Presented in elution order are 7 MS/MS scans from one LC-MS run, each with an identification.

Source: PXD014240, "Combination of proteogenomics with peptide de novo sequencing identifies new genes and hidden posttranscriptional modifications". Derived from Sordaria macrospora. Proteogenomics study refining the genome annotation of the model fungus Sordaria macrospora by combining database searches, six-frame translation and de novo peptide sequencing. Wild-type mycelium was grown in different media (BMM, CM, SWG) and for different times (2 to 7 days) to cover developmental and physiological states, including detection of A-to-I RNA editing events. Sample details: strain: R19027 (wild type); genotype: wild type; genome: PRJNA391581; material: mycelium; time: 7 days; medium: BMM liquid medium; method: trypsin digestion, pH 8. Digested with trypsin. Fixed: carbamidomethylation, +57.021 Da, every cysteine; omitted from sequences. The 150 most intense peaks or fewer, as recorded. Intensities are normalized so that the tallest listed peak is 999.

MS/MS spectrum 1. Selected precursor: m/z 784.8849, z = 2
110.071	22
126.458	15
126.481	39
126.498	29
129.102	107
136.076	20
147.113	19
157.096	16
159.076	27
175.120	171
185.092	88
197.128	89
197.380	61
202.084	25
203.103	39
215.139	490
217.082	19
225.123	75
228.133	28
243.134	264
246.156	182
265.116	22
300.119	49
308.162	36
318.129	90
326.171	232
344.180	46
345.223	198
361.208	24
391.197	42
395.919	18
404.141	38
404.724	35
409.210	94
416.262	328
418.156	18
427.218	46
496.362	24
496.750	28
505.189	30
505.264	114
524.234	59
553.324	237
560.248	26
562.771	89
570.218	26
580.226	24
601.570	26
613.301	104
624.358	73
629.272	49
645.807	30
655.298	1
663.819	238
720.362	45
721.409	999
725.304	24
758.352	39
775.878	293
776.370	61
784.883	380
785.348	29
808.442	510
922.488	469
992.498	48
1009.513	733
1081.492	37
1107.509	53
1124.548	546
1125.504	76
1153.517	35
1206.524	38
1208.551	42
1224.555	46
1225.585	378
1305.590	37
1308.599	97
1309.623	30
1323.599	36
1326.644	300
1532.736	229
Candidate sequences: {"ELTTDSNSPAHAVAR": "near certain, 99%"}
Error: -2.4 ppm | Bond coverage: 14 of 14 | Neutral mass: 1567.755 Da | Order taken from the database: none
Peaks accounted for:
m/z 110.071: Imm-H
m/z 157.096: internal-SP-28
m/z 175.120: y1
m/z 185.092: internal-SP
m/z 202.084: internal-SN
m/z 203.103: internal-TT
m/z 215.139: a2
m/z 217.082: internal-TD
m/z 225.123: b2-18
m/z 243.134: b2
m/z 246.156: y2
m/z 300.119: internal-TTD-18
m/z 318.129: internal-TTD
m/z 326.171: b3-18
m/z 344.180: b3
m/z 345.223: y3
m/z 361.208: y7^2
m/z 404.141: internal-DSNS
m/z 404.724: y8^2
m/z 416.262: y4
m/z 418.156: internal-TDSN
m/z 427.218: b4-18
m/z 496.750: y10-17^2
m/z 505.264: y10^2
m/z 553.324: y5
m/z 560.248: b5
m/z 562.771: y11^2
m/z 613.301: y12^2
m/z 624.358: y6
m/z 629.272: b6-18
m/z 655.298: y13-17^2
m/z 663.819: y13^2
m/z 720.362: y14^2
m/z 721.409: y7
m/z 775.878: parent-18^2
m/z 784.883: parent^2
m/z 808.442: y8
m/z 922.488: y9
m/z 992.498: y10-17
m/z 1009.513: y10
m/z 1107.509: y11-17
m/z 1124.548: y11
m/z 1153.517: b11
m/z 1206.524: b12-18
m/z 1208.551: y12-17
m/z 1224.555: b12
m/z 1225.585: y12
m/z 1305.590: b13-18
m/z 1309.623: y13-17
m/z 1323.599: b13
m/z 1326.644: y13

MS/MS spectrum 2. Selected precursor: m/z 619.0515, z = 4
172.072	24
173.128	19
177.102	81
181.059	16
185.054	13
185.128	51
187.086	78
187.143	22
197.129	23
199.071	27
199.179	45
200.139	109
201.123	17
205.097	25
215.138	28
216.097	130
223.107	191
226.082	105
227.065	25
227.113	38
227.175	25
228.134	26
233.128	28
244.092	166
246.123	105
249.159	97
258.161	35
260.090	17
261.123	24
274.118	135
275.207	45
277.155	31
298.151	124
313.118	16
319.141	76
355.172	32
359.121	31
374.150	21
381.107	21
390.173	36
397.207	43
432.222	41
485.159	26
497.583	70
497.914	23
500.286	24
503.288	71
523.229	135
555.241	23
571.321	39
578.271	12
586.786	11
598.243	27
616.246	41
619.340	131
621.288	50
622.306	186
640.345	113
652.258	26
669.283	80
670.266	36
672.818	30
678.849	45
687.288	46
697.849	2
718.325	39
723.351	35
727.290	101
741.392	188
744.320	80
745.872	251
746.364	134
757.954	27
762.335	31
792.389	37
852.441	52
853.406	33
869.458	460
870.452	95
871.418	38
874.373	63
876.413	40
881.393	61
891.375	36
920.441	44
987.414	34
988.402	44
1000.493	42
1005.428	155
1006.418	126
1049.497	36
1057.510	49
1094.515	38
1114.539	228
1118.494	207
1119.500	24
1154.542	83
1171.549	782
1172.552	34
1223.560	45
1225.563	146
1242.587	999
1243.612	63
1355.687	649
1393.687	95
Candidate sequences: {"NEDGSLAGFNLLAGGGMGATHNNKK": "near certain, 99%"}
Error: -1.9 ppm | Bond coverage: 18 of 24 | Neutral mass: 2472.177 Da | Order taken from the database: N1-E2, G4-L6, G18-A19
Peaks accounted for:
m/z 172.072: internal-GGG
m/z 173.128: internal-SL-28
m/z 177.102: internal-GF-28
m/z 185.128: internal-LA
m/z 199.179: internal-LL-28
m/z 200.139: internal-NL-28
m/z 201.123: internal-SL
m/z 205.097: internal-GF
m/z 216.097: a2
m/z 226.082: b2-18
m/z 227.065: b2-17
m/z 227.175: internal-LL
m/z 228.134: internal-NL
m/z 244.092: b2
m/z 275.207: y2
m/z 359.121: b3
m/z 390.173: internal-AGFN
m/z 432.222: internal-GFNL
m/z 485.159: b5-18
m/z 503.288: y4
m/z 598.243: b6-18
m/z 616.246: b6
m/z 640.345: y5
m/z 669.283: b7-18
m/z 670.266: b7-17
m/z 687.288: b7
m/z 727.290: b8-17
m/z 741.392: y6
m/z 744.320: b8
m/z 852.441: y8-17
m/z 869.458: y8
m/z 874.373: b9-17
m/z 891.375: b9
m/z 920.441: y19-18^2
m/z 987.414: b10-18
m/z 988.402: b10-17
m/z 1000.493: y9
m/z 1005.428: b10
m/z 1057.510: y10
m/z 1114.539: y11
m/z 1118.494: b11
m/z 1119.500: b11+i
m/z 1154.542: y12-17
m/z 1171.549: y12
m/z 1172.552: y12+i
m/z 1225.563: y13-17
m/z 1242.587: y13
m/z 1355.687: y14

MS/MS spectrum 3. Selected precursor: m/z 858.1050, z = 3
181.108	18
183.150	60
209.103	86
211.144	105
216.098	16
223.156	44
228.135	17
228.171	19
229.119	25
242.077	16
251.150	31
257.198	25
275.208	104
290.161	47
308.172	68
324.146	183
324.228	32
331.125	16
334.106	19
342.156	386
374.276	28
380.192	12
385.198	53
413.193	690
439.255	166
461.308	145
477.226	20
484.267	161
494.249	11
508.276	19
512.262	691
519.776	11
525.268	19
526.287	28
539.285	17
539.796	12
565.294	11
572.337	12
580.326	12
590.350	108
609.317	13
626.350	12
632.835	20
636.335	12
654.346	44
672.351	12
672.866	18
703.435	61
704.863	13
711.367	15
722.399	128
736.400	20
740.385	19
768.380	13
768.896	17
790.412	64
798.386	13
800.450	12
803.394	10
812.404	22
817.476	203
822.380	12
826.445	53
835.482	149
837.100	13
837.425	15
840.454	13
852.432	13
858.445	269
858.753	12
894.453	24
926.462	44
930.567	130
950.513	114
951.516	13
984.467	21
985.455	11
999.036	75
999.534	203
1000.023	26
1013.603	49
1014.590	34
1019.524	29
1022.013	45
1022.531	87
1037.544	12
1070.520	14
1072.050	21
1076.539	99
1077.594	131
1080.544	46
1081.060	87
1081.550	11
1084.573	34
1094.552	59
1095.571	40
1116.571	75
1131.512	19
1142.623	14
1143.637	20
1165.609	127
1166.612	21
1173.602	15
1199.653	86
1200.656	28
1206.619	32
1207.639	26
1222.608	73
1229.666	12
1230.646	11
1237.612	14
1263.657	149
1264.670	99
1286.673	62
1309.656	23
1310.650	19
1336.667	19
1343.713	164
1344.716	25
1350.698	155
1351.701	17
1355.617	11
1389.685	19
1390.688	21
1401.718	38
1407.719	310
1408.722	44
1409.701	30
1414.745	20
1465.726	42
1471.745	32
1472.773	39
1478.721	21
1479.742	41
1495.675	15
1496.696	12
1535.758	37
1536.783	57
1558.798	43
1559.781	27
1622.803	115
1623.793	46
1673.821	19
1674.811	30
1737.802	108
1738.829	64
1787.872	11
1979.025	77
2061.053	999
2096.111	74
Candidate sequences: {"GFHAVPLLDSGAGSGEM(ox)LNLESVKK": "near certain, 99%"}
Error: -2.8 ppm | Bond coverage: 20 of 24 | Neutral mass: 2571.293 Da | Order taken from the database: G1-H3, G15-E16
Peaks accounted for:
m/z 181.108: internal-HA-28
m/z 183.150: internal-PL-28
m/z 209.103: internal-HA
m/z 211.144: internal-PL
m/z 216.098: internal-SGA
m/z 228.135: internal-LN
m/z 228.171: internal-VK
m/z 229.119: internal-LD
m/z 257.198: y2-18
m/z 275.208: y2
m/z 308.172: internal-HAV
m/z 324.146: b3-18
m/z 324.228: internal-PLL
m/z 331.125: internal-DSGA
m/z 334.106: internal-GEM(ox)
m/z 342.156: b3
m/z 374.276: y3
m/z 385.198: a4
m/z 413.193: b4
m/z 439.255: internal-PLLD
m/z 461.308: y4
m/z 484.267: a5
m/z 494.249: b5-18
m/z 512.262: b5
m/z 526.287: internal-PLLDS
m/z 572.337: y5-18
m/z 590.350: y5
m/z 609.317: b6
m/z 703.435: y6
m/z 722.399: b7
m/z 768.380: y15^2
m/z 800.450: y7-17
m/z 803.394: y16-17^2
m/z 817.476: y7
m/z 835.482: b8
m/z 852.432: parent-17^3
m/z 930.567: y8
m/z 950.513: b9
m/z 951.516: b9+i
m/z 1013.603: y9-64
m/z 1019.524: b10-18
m/z 1022.013: y20-18^2
m/z 1022.531: y20-17^2
m/z 1037.544: b10
m/z 1072.050: y21-17^2
m/z 1076.539: b11-18
m/z 1077.594: y9
m/z 1094.552: b11
m/z 1165.609: b12
m/z 1166.612: b12+i
m/z 1222.608: b13
m/z 1263.657: y11
m/z 1264.670: y11+i
m/z 1309.656: b14
m/z 1310.650: b14+i
m/z 1343.713: y13-64
m/z 1344.716: y13-64+i
m/z 1350.698: y12
m/z 1351.701: y12+i
m/z 1389.685: y13-18
m/z 1390.688: y13-17
m/z 1407.719: y13
m/z 1408.722: y13+i
m/z 1414.745: y14-64
m/z 1535.758: y15
m/z 1558.798: y16-64
m/z 1622.803: y16
m/z 1623.793: y16+i
m/z 2061.053: y20
m/z 2096.111: y21-64

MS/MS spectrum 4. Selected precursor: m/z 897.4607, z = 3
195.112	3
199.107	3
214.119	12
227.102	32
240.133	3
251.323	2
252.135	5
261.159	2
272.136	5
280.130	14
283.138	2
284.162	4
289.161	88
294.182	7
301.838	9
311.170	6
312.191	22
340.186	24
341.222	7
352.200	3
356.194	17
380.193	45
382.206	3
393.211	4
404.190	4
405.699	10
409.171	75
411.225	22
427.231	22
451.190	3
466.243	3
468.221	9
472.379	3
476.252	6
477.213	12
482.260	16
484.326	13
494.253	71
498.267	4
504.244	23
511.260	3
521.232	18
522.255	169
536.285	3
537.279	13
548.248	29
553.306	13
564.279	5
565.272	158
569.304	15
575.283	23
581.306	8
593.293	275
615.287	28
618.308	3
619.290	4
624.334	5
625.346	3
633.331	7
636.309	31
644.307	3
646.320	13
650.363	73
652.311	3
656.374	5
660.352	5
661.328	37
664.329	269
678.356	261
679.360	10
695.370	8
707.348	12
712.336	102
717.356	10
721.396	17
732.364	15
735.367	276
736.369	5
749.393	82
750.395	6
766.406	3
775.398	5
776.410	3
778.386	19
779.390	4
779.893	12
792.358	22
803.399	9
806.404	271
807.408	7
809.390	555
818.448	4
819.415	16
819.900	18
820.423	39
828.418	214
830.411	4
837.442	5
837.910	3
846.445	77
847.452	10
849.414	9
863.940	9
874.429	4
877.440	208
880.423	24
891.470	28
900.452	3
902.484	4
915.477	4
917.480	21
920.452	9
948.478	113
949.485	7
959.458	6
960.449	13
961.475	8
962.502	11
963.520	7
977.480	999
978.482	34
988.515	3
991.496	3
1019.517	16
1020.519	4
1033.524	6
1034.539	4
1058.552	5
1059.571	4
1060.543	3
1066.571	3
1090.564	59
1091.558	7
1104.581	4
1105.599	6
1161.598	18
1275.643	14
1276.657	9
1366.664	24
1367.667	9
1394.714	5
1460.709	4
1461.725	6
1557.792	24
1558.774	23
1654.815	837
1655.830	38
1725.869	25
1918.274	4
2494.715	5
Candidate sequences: {"QAPEIAAAAAAAPPGQNALPAPPPNDNR": "very likely, 90%"}
Error: +1.1 ppm | Bond coverage: 14 of 27 | Neutral mass: 2689.360 Da | Order taken from the database: Q1-A11, G15-Q16, P24-N25, N27-R28
Peaks accounted for:
m/z 195.112: internal-PP
m/z 199.107: internal-PE-28
m/z 214.119: internal-AAA
m/z 227.102: internal-PE
m/z 240.133: internal-AAP
m/z 252.135: internal-PPG
m/z 272.136: y2-17
m/z 280.130: b3-17
m/z 283.138: internal-PGQ
m/z 289.161: y2
m/z 311.170: internal-AAAP
m/z 340.186: internal-PEI
m/z 380.193: internal-PPGQ
m/z 404.190: y3
m/z 409.171: b4-17
m/z 411.225: internal-APEI
m/z 427.231: internal-QNAL
m/z 468.221: internal-PGQNA
m/z 482.260: internal-PEIAA
m/z 521.232: internal-PPPND
m/z 522.255: b5-17
m/z 537.279: y10-17^2
m/z 565.272: internal-PPGQNA
m/z 581.306: y11^2
m/z 593.293: b6-17
m/z 615.287: y5
m/z 664.329: b7-17
m/z 712.336: y6
m/z 735.367: b8-17
m/z 736.369: b8-17+i
m/z 792.358: y7-17
m/z 806.404: b9-17
m/z 807.408: b9-17+i
m/z 809.390: y7
m/z 819.415: y16-17^2
m/z 877.440: b10-17
m/z 880.423: y8
m/z 948.478: b11-17
m/z 949.485: b11-17+i
m/z 959.458: y9-18
m/z 960.449: y9-17
m/z 961.475: y20-17^2
m/z 977.480: y9
m/z 978.482: y9+i
m/z 1019.517: b12-17
m/z 1020.519: b12-17+i
m/z 1090.564: y10
m/z 1091.558: y10+i
m/z 1161.598: y11
m/z 1275.643: y12
m/z 1276.657: y12+i
m/z 1460.709: y14
m/z 1461.725: y14+i
m/z 1557.792: y15
m/z 1654.815: y16
m/z 1655.830: y16+i
m/z 1725.869: y17

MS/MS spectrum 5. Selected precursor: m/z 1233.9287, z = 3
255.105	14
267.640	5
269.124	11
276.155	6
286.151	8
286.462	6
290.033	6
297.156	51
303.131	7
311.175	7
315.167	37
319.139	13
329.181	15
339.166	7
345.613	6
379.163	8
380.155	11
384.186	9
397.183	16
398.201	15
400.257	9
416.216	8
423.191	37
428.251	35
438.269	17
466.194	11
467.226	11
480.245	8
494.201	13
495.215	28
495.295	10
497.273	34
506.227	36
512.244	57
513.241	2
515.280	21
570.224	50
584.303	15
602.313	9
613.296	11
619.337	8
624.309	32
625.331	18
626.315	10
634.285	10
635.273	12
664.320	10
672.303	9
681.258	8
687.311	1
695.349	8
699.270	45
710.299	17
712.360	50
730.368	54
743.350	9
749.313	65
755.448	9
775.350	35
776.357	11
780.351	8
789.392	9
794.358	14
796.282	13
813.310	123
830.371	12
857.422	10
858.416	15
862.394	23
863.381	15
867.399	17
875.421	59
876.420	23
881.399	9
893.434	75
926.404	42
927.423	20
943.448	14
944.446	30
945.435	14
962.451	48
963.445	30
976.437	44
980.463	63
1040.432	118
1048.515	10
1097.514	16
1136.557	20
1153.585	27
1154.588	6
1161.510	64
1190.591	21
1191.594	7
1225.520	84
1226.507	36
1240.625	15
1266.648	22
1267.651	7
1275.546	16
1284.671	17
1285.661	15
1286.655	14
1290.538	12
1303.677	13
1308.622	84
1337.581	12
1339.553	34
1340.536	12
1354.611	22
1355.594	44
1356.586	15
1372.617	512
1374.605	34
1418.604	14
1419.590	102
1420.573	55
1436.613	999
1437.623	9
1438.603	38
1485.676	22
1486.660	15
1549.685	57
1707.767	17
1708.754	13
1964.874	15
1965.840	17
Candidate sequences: {"VSQLSSQYSPLLNGFLGSNGTLPNGQNLNEM(ox)M(ox)EK": "near certain, 99%"}
Error: +2.3 ppm | Bond coverage: 22 of 33 | Neutral mass: 3698.764 Da | Order taken from the database: V1-Q3, P10-L11, N13-L16, G17-N19, G20-T21, G25-Q26, E33-K34
Peaks accounted for:
m/z 269.124: internal-PNG
m/z 276.155: y2
m/z 297.156: b3-18
m/z 303.131: internal-SSQ
m/z 315.167: b3
m/z 319.139: internal-NGF
m/z 329.181: internal-SQL
m/z 397.183: internal-PNGQ
m/z 400.257: a4
m/z 423.191: y3
m/z 428.251: b4
m/z 438.269: internal-PLLN
m/z 466.194: internal-SSQY
m/z 497.273: b5-18
m/z 506.227: y4-64
m/z 515.280: b5
m/z 570.224: y4
m/z 584.303: b6-18
m/z 602.313: b6
m/z 624.309: internal-PNGQNL
m/z 635.273: y5-64
m/z 681.258: y5-18
m/z 699.270: y5
m/z 710.299: y12-17^2
m/z 712.360: b7-18
m/z 730.368: b7
m/z 743.350: y13-64^2
m/z 749.313: y6-64
m/z 775.350: y13^2
m/z 796.282: y6-17
m/z 813.310: y6
m/z 862.394: y7-64
m/z 875.421: b8-18
m/z 876.420: b8-18+i
m/z 893.434: b8
m/z 926.404: y7
m/z 962.451: b9-18
m/z 976.437: y8-64
m/z 980.463: b9
m/z 1040.432: y8
m/z 1161.510: y10-64
m/z 1190.591: b11
m/z 1191.594: b11+i
m/z 1225.520: y10
m/z 1303.677: b12
m/z 1339.553: y11
m/z 1372.617: y12-64
m/z 1418.604: y12-18
m/z 1419.590: y12-17
m/z 1436.613: y12
m/z 1437.623: y12+i
m/z 1485.676: y27^2
m/z 1549.685: y13
m/z 1707.767: y15
m/z 1965.840: y18

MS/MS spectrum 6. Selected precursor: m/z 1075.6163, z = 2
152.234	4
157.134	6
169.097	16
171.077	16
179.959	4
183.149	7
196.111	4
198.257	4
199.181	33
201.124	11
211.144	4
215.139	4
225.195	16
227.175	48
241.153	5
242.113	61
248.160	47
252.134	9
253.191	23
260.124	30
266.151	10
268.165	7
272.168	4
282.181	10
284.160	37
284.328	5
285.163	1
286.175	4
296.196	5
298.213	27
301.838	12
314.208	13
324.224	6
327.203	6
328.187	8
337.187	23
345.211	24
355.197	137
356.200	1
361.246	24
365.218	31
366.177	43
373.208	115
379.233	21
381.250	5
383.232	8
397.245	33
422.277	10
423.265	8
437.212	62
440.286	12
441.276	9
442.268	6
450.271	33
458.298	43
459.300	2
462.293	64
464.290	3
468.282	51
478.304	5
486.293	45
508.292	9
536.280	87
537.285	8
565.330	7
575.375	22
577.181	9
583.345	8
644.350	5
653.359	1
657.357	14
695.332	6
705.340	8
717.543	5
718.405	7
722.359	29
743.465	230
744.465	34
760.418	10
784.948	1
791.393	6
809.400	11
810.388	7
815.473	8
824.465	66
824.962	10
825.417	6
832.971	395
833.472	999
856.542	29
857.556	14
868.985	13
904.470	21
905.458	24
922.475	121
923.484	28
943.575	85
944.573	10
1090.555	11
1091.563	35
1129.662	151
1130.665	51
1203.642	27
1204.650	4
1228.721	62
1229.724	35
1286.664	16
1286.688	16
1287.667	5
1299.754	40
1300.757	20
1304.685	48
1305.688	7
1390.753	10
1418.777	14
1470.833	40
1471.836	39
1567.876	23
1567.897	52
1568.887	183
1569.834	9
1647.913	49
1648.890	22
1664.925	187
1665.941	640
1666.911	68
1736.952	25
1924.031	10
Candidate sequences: {"ILSTAPPGNAVWSLPALTLTK": "near certain, 99%"}
Error: +1.6 ppm | Bond coverage: 15 of 20 | Neutral mass: 2149.218 Da | Order taken from the database: T4-A5, G8-N9, P15-A16, T20-K21
Peaks accounted for:
m/z 199.181: a2
m/z 227.175: b2
m/z 242.113: internal-STA-18
m/z 248.160: y2
m/z 252.134: internal-PPG
m/z 260.124: internal-STA
m/z 266.151: internal-APP
m/z 268.165: internal-ALT-18
m/z 282.181: internal-LPA
m/z 286.175: internal-ALT
m/z 296.196: b3-18
m/z 314.208: b3
m/z 361.246: y3
m/z 366.177: internal-PPGN
m/z 373.208: internal-LSTA
m/z 383.232: internal-PALT
m/z 397.245: b4-18
m/z 437.212: internal-PPGNA
m/z 458.298: a5
m/z 459.300: a5+i
m/z 462.293: y4
m/z 468.282: b5-18
m/z 486.293: b5
m/z 536.280: internal-PPGNAV
m/z 537.285: internal-PPGNAV+i
m/z 565.330: y10^2
m/z 575.375: y5
m/z 583.345: b6
m/z 743.465: y7
m/z 744.465: y7+i
m/z 824.465: y16-17^2
m/z 824.962: y16-17^2+i
m/z 832.971: y16^2
m/z 856.542: y8
m/z 905.458: b10-17
m/z 943.575: y9
m/z 944.573: y9+i
m/z 1129.662: y10
m/z 1130.665: y10+i
m/z 1228.721: y11
m/z 1229.724: y11+i
m/z 1299.754: y12
m/z 1300.757: y12+i
m/z 1390.753: b14-17
m/z 1470.833: y14
m/z 1471.836: y14+i
m/z 1567.876: y15
m/z 1647.913: y16-17
m/z 1664.925: y16
m/z 1924.031: y19

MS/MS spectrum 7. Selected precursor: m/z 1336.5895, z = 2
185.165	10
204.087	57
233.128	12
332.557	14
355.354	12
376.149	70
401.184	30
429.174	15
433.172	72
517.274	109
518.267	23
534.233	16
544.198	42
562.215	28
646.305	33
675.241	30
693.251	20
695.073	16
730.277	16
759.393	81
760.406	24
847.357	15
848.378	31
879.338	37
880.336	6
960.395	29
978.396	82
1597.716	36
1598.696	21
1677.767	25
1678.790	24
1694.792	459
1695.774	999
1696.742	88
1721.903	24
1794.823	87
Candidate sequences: {"MEGPYDWVPPNYWYDIEPSASR": "very likely, 90%"}
Error: -1.7 ppm | Bond coverage: 7 of 21 | Neutral mass: 2671.164 Da | Order taken from the database: M1-D6, P10-D15, P18-R22
Peaks accounted for:
m/z 376.149: internal-PYD
m/z 433.172: internal-GPYD
m/z 517.274: y5
m/z 646.305: y6
m/z 675.241: b6-18
m/z 693.251: b6
m/z 759.393: y7
m/z 879.338: b7
m/z 880.336: b7+i
m/z 960.395: b8-18
m/z 978.396: b8
m/z 1597.716: y13
m/z 1677.767: y14-17
m/z 1694.792: y14